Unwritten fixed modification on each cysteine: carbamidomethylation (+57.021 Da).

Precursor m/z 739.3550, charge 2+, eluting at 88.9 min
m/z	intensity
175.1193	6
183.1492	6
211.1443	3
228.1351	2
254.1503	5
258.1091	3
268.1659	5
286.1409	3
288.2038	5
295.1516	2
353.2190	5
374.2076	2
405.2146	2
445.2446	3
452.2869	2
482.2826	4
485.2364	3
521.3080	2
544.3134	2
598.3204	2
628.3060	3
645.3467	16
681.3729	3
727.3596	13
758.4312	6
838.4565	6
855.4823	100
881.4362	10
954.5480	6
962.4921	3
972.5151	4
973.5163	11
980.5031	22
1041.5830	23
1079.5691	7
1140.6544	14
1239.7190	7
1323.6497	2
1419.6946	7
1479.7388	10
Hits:
* MDTSAPLEMVDLR (90%)
Modified residues: none; Precursor mass error: +0.1 ppm; Source protein: MPN domain-containing protein (g.22232, A0A1B6G315); Precursor neutral mass: 1476.695 Da
Labelled peaks: y1 = 175.1193; y2 = 288.2038; y8 = 972.5151

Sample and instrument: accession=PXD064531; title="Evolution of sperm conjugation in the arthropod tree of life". Protease: trypsin. Spectra from Orbitrap Fusion Lumos.